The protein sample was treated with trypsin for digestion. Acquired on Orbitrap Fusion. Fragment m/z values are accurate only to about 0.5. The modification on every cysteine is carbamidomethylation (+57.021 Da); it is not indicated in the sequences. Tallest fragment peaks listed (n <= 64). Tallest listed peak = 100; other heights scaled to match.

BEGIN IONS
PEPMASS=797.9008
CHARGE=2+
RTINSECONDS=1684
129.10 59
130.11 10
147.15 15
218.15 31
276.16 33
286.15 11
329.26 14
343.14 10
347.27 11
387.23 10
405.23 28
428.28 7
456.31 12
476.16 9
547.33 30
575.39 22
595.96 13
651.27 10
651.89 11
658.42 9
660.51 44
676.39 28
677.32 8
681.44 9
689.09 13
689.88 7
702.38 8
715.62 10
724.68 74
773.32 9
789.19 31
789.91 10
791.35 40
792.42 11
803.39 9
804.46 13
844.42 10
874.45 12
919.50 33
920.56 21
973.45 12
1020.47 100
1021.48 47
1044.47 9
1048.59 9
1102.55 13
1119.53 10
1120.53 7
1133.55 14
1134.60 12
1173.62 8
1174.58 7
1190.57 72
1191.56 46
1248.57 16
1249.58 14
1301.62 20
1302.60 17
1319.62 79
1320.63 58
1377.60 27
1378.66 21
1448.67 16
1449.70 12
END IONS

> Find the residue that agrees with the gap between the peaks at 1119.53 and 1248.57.
gap=129.04; residue=glutamate (E); residue mass=129.04

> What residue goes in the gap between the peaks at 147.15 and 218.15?
The observed gap, 71.00, agrees with the residue mass of alanine (A), 71.04.

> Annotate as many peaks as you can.
147.15 y(1) +K, 218.15 y(2) +A, 347.27 y(3) +E, 476.16 y(4) +E, 547.33 y(5) +A, 791.35 y(7) +DE, 1020.47 y(9) +TK, 1133.55 y(10) +I, 1190.57 y(11) +G, 595.96 y(11) 2+, 1319.62 y(12) +E, 660.51 y(12) 2+, 276.16 b(2) +FK, 405.23 b(3) +E, 575.39 b(5) +GI, 804.46 b(7) +TK, 1048.59 b(9) +DE, 1119.53 b(10) +A, 1248.57 b(11) +E, 1377.60 b(12) +E, 1448.67 b(13) +A, 129.10 y(1)-H2O, 329.26 y(3)-H2O, 773.32 y(7)-H2O, 1173.62 y(11)-NH3, 1301.62 y(12)-H2O, 651.27 y(12)-H2O 2+, 387.23 b(3)-H2O, 658.42 b(6)-H2O, 1102.55 b(10)-NH3, 676.39 b(6) or y(6), 724.68 y(13) 2+ or b(13) 2+, 919.50 y(8) or b(8), 789.19 p-H2O 2+, 792.42 y(7) M+1, 1021.48 y(9) M+1, 1120.53 b(10) M+1, 1134.60 y(10) M+1, 1174.58 y(11)-NH3 M+1, 1191.56 y(11) M+1, 1249.58 b(11) M+1, 1320.63 y(12) M+1, 1378.66 b(12) M+1, 1449.70 b(13) M+1

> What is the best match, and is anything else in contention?
FKEGITKDEAEEAK (high)